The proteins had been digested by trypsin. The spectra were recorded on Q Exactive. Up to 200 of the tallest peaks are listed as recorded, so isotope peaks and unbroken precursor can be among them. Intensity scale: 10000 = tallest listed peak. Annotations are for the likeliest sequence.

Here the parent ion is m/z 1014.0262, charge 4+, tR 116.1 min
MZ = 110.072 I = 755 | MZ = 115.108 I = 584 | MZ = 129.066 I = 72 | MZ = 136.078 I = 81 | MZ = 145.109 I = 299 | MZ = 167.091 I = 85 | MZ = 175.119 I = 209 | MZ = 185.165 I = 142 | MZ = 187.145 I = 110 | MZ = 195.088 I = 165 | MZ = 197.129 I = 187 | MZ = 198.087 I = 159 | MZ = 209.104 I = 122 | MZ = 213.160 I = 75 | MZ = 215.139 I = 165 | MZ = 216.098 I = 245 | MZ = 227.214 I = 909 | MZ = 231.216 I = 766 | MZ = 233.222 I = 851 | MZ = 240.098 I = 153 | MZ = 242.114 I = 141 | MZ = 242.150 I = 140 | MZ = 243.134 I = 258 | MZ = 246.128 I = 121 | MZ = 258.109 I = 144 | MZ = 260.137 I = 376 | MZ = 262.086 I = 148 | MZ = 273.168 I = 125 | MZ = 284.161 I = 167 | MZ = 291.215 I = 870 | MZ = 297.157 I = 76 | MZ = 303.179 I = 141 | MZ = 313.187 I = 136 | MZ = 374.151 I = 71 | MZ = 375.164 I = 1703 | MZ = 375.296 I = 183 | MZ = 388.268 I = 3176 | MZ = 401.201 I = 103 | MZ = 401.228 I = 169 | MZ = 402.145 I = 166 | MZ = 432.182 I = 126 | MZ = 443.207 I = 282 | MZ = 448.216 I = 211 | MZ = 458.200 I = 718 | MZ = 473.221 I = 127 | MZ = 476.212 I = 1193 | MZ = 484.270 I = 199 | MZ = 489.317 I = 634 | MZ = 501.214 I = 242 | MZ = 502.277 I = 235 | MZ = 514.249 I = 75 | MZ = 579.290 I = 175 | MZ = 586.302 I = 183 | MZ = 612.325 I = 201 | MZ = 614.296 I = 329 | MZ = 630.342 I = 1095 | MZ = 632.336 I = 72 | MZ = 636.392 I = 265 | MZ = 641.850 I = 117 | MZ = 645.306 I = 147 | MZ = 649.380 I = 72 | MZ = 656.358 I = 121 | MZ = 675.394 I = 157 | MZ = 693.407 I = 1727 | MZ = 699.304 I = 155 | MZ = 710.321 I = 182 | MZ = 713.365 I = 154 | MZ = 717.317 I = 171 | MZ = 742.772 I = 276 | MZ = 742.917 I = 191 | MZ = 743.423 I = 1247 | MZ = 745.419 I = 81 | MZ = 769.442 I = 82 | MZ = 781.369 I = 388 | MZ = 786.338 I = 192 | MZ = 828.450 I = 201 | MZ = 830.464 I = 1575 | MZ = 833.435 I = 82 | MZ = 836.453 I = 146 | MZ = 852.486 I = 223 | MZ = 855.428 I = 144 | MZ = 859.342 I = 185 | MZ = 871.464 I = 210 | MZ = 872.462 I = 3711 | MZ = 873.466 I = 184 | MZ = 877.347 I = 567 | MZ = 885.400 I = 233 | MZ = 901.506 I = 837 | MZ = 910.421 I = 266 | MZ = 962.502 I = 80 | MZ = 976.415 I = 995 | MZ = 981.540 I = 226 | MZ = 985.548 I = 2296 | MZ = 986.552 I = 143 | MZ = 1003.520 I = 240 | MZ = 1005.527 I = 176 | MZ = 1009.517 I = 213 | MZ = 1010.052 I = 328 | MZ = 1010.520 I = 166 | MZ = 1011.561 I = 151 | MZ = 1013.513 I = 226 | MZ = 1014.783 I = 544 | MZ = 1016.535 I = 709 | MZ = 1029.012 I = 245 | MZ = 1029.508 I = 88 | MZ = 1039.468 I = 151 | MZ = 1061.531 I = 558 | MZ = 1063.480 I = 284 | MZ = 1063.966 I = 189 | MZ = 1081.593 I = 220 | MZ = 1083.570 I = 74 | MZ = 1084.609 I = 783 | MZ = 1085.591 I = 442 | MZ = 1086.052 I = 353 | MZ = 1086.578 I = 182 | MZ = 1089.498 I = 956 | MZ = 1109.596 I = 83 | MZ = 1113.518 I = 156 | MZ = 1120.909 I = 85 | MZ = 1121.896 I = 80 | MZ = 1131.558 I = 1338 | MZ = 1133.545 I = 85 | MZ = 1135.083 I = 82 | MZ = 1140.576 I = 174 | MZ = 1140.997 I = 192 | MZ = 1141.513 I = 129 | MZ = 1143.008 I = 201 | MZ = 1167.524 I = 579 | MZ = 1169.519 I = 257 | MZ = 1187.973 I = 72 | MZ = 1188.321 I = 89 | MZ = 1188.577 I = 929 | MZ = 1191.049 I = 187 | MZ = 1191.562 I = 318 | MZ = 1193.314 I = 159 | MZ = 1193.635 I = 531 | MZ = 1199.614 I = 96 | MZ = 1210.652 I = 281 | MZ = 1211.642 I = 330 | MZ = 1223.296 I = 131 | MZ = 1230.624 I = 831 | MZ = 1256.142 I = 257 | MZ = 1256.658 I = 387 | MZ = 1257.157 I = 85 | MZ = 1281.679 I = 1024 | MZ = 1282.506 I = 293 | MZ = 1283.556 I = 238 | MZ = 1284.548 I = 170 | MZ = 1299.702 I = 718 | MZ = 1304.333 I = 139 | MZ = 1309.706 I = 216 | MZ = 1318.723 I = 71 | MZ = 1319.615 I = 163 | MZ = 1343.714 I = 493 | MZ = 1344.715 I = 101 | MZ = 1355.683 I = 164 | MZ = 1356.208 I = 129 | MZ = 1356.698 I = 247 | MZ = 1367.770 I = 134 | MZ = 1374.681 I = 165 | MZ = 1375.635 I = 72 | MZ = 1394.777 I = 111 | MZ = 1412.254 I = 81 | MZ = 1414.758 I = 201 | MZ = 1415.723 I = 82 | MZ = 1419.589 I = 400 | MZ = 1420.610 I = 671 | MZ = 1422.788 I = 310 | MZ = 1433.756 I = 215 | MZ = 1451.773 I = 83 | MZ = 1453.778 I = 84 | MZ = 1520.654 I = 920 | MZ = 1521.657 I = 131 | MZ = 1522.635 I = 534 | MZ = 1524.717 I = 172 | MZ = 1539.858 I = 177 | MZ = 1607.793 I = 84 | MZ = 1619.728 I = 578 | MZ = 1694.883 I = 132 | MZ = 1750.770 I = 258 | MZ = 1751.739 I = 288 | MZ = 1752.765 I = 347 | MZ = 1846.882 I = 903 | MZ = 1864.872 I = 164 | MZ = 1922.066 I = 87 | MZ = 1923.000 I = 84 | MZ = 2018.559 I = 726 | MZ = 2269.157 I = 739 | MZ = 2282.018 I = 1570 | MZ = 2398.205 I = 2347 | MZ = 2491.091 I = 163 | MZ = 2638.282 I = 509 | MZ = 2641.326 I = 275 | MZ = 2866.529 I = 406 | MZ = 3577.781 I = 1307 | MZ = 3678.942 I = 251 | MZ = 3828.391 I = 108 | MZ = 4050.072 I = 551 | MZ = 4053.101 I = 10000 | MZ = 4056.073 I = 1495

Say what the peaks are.
imm. H 110.072 | reporter 115.108 | tag ion 145.109 | internal PGS 242.114 | b1 260.137 | y1 291.215 | internal IQA 313.187 | b2 375.164 | y2 388.268 | internal PGSC[Carbamidomethyl] 402.145 | internal HGFT 443.207 | a3 448.216 | b3-H2O 458.200 | b3 476.212 | y3 489.317 | internal PGSC[Carbamidomethyl]V 501.214 | internal PGSC[Carbamidomethyl]VL 614.296 | y4 636.392 | y5-H2O 675.394 | y5 693.407 | b6-H2O 699.304 | b6 717.317 | y14²⁺ 828.450 | y6 830.464 | y22³⁺ 836.453 | b7-H2O 859.342 | b7 877.347 | y7 901.506 | b8 976.415 | precursor-H2O⁴⁺ 1009.517 | y8 1016.535 | b18²⁺ 1029.012 | b18²⁺ iso1 1029.508 | b9 1089.498 | b30³⁺ 1120.909 | y9 1131.558 | b20²⁺ 1135.083 | b10 1188.577 | y32³⁺ 1193.314 | b21²⁺ 1199.614 | y10 1230.624 | b22²⁺ 1256.142 | y23-H2O²⁺ 1309.706 | y23²⁺ 1318.723 | y11 1343.714 | y11 iso1 1344.715 | b24²⁺ 1355.683 | b25²⁺ 1412.254 | y12 1414.758 | b16 1846.882 | b20 2269.157 | b21 2398.205 | y33 3678.942 | precursor 4053.101

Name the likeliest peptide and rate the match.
{"[iTRAQ4plex]-DDTPGSC[Carbamidomethyl]VLVTQEGSRPLLVEIQALVDDAHGFTPK[iTRAQ4plex]": 0.99}
Probably mixed in: [iTRAQ4plex]-QQTQLELVNTLEQVGVTC[Carbamidomethyl]IMVTHDQEEAMTMATR, charge 4, m/z 1012.99; its peaks: y1 175.119 | b2 401.228 | b3 502.277 | y5 579.290 | b5 743.423 | y7 781.369 | b6 872.462 | y8 910.421 | b7 985.548 | b8 1084.609 | y10 1167.524 | b10 1299.702 | y13 1520.654 | y14 1619.728 | y15 1750.770